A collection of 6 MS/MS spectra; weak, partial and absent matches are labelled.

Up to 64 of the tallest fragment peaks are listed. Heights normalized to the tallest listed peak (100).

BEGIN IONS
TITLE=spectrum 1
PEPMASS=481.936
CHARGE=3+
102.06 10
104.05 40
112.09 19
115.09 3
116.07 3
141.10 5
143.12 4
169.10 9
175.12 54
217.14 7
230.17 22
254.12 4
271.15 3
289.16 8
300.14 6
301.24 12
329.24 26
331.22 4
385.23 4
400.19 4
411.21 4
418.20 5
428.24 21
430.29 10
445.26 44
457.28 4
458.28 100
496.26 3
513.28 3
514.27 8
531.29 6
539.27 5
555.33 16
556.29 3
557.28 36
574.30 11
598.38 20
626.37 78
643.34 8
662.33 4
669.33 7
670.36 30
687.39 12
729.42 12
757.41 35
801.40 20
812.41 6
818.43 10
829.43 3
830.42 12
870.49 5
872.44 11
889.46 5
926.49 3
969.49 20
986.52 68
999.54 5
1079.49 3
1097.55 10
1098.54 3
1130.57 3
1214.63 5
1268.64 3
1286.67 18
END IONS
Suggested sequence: [TMT6plex]-VEPAMIENRR [confident]
PTMs: a TMT 6/10/11-plex tag on the N-terminus
Matched intensity: 85%
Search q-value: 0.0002
Protein match: Elongation factor P (efp, P64038)
Taxon: Staphylococcus aureus
Fragment matches: b2 (458.28); b4 (626.37); y8 (986.52); y1 (175.12); y3 (445.26); Imm-M (104.05); y4-NH3 (557.28); b5 (757.41); y5-NH3 (670.36); b1 (329.24); cleaved tag (230.17); y3-NH3 (428.24); y8-NH3 (969.49); a4 (598.38); y6-NH3 (801.40); Imm-R-NH3 (112.09); b3 (555.33); a5 (729.42); y5 (687.39); a1 (301.24); y4 (574.30); y7-NH3 (872.44); y6 (818.43); y9-H2O (1097.55); Imm-E (102.06); a2 (430.29); internal PA (169.10); internal PAM (300.14); internal PA-CO (141.10); y7 (889.46); b7 (999.54); b6 (870.49); y2 (331.22); internal ENR (400.19); internal NR (271.15); y9-NH3 (1098.54); internal IENR (513.28); y4-H2O (556.29)

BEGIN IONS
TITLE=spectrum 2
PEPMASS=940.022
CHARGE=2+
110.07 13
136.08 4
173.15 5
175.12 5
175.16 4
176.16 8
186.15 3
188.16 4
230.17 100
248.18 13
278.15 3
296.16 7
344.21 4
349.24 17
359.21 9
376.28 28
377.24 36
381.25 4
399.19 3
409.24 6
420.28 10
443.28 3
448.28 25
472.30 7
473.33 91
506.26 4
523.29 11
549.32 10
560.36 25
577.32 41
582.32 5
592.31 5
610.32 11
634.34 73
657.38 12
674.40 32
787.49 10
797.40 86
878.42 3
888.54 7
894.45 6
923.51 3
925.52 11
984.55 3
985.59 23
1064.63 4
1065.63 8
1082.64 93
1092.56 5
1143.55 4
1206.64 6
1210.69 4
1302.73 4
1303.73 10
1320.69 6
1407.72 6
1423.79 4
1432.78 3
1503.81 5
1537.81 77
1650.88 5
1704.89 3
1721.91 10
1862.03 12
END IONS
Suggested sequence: [TMT6plex]-FAEGYPPTINSPK[TMT6plex] [confident]
PTMs: a TMT 6/10/11-plex tag on the N-terminus and a TMT 6/10/11-plex tag on K13
Matched intensity: 73%
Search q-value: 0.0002
Protein match: Uncharacterized hydrolase SAV1398 (SAV1398, Q99U87)
Taxon: Staphylococcus aureus
Fragment matches: cleaved tag (230.17); y8 (1082.64); y2 (473.33); b5 (797.40); b4 (634.34); b3 (577.32); b1 (377.24); y4 (674.40); y1 (376.28); y3 (560.36); b2 (448.28); y7 (985.59); a1 (349.24); y4-NH3 (657.38); internal PPTIN (523.29); internal PPTINS (610.32); y5 (787.49); a2 (420.28); a3 (549.32); internal PPT (296.16); y6 (888.54); internal PPTI (409.24); b6 (894.45); b8 (1092.56); Imm-Y (136.08); y10 (1302.73); y8-H2O (1064.63); internal PPT-H2O (278.15)

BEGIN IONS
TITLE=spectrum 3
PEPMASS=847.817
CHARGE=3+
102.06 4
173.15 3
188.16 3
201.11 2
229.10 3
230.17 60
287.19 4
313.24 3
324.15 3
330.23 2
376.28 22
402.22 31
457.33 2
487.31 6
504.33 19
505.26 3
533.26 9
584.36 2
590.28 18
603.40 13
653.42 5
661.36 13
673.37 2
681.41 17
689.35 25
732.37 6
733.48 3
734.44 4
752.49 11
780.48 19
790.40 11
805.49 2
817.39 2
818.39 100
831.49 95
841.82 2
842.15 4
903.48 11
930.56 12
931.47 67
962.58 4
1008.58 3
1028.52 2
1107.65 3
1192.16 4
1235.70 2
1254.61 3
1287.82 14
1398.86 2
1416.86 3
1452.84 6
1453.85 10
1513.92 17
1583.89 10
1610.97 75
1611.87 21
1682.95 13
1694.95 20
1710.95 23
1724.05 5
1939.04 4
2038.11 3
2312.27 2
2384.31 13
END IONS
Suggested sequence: [TMT6plex]-GDMGVEIPPEK[TMT6plex]VPMVQK[TMT6plex] [confident]
PTMs: a TMT 6/10/11-plex tag on the N-terminus, a TMT 6/10/11-plex tag on K11 and a TMT 6/10/11-plex tag on K17
Matched intensity: 88%
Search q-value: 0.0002
Protein match: Pyruvate kinase (pyk, Q99TG5)
Taxon: Staphylococcus aureus
Fragment matches: b6 (818.39); y5 (831.49); y10 (1610.97); b7 (931.47); cleaved tag (230.17); b2 (402.22); b5 (689.35); b12 (1710.95); y1 (376.28); b11 (1611.87); y2 (504.33); internal PPEK[TMT6plex]V (780.48); b4 (590.28); y9 (1513.92); internal PPEK[TMT6plex] (681.41); y7 (1287.82); y3 (603.40); a5 (661.36); a12 (1682.95); y6 (930.56); a6 (790.40); a7 (903.48); a11 (1583.89); b3 (533.26); y2-NH3 (487.31); y11 (1724.05); precursor-NH3^3 (842.15); y4 (734.44); Imm-E (102.06); b14 (1939.04); b1 (287.19); y8 (1416.86); internal PM (229.10); b10 (1254.61); b15 (2038.11); a3 (505.26); internal PPE (324.15); b8 (1028.52); internal K[TMT6plex]V (457.33); precursor-H2O^3 (841.82); internal PEK[TMT6plex] (584.36); y8-H2O (1398.86); internal PM-CO (201.11)

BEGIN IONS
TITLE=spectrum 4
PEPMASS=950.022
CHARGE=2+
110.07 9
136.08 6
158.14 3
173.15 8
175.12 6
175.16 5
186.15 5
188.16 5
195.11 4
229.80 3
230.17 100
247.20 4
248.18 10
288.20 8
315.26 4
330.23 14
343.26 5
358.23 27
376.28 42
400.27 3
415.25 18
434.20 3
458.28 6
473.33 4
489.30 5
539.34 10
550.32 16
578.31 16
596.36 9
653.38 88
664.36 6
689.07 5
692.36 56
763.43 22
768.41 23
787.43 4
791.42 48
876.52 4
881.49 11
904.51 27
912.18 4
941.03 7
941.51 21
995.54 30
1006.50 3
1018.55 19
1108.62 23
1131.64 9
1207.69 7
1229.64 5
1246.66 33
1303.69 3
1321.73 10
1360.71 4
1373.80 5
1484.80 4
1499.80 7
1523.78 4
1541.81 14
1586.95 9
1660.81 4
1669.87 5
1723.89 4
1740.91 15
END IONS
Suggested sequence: [TMT6plex]-QGYNVINLDGGYK[TMT6plex] [tentative] or [TMT6plex]-QGYNVINIDGGYK[TMT6plex] [tentative]
These differ only by I and L, which have the same mass.
Fragment matches for the leading candidate: cleaved tag (230.17); y4 (653.38); b4 (692.36); b5 (791.42); y1 (376.28); b9 (1246.66); y7 (995.54); b1 (358.23); b6 (904.51); y5 (768.41); y8 (1108.62); a5 (763.43); precursor-NH3^2 (941.51); b7 (1018.55); b2 (415.25); a3 (550.32); b3 (578.31); a1 (330.23); y12 (1541.81); y6 (881.49); y2 (539.34); y10 (1321.73); y3 (596.36); b8 (1131.64); y9 (1207.69); a4 (664.36); Imm-Y (136.08); b9-NH3 (1229.64); b12 (1523.78); a6 (876.52); y11 (1484.80); b11 (1360.71); b10 (1303.69); internal GYNV (434.20)

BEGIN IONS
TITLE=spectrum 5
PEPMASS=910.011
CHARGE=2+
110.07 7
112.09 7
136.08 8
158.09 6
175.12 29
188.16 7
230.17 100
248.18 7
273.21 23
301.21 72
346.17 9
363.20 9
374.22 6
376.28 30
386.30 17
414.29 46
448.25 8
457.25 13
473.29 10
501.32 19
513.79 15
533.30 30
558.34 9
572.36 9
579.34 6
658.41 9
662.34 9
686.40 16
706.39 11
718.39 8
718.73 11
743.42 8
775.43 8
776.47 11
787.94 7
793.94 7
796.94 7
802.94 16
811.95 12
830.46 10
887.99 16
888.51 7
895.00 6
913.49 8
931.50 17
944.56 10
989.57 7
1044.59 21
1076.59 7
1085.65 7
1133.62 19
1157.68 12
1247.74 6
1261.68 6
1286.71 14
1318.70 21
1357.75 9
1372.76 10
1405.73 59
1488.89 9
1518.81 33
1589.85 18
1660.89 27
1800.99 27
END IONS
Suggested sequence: [TMT6plex]-AISGQGSTLIEAVTSR [confident]
PTMs: a TMT 6/10/11-plex tag on the N-terminus
Matched intensity: 66%
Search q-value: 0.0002
Fragment matches: cleaved tag (230.17); b1 (301.21); y14 (1405.73); b2 (414.29); y15 (1518.81); y5 (533.30); y1 (175.12); a1 (273.21); y13 (1318.70); b9 (1044.59); y11 (1133.62); b3 (501.32); b8 (931.50); a2 (386.30); b5 (686.40); b11 (1286.71); b10 (1157.68); b7 (830.46); b4 (558.34); y3-NH3 (346.17); y3 (363.20); b12 (1357.75); a5 (658.41); y6 (662.34); b8-H2O (913.49); y7 (775.43); b6 (743.42); y8 (888.51); y10 (1076.59); y9 (989.57); Imm-R-NH3 (112.09); y1-NH3 (158.09); y12 (1261.68)

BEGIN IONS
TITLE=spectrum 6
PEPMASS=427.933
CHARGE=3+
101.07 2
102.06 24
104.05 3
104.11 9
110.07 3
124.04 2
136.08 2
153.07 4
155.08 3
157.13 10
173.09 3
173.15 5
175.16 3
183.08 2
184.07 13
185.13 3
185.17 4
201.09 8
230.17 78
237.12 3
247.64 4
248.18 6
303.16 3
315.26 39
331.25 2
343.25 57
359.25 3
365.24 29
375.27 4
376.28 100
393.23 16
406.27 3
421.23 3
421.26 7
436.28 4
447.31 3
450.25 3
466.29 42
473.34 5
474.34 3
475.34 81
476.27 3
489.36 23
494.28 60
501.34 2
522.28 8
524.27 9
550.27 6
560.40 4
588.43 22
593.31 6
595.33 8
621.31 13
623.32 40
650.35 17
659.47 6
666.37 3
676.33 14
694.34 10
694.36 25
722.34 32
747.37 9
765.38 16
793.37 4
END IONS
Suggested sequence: [TMT6plex]-TYEAIVK[TMT6plex] [fairly confident]
PTMs: a TMT 6/10/11-plex tag on the N-terminus and a TMT 6/10/11-plex tag on K7
Matched intensity: 56%
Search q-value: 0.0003
Protein match: DNA-directed RNA polymerase subunit beta (rpoB, Q932F8)
Taxon: Staphylococcus aureus
Fragment matches: y1 (376.28); y2 (475.34); cleaved tag (230.17); b2 (494.28); a2 (466.29); b3 (623.32); b4 (694.36); Imm-E (102.06); y3 (588.43); internal AI-CO (157.13); internal EA (201.09); a3 (595.33); y4 (659.47); internal EA-CO (173.09); b2-H2O (476.27); a4 (666.37); internal AI (185.13); y1-NH3 (359.25); Imm-Y (136.08); internal EA-H2O (183.08)

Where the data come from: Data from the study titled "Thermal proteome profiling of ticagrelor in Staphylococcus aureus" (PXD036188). In terms of species, the sample is from Staphylococcus aureus. Two-dimensional thermal proteome profiling (temperature and ticagrelor concentration) was used to find proteins whose stability or abundance changes when Staphylococcus aureus lysate or live cells are exposed to the antiplatelet drug ticagrelor. This was part of a study of drug combinations in Gram-positive bacteria, where ticagrelor synergised with cationic antibiotics. Protease: trypsin. Acquisition instrument: Q Exactive.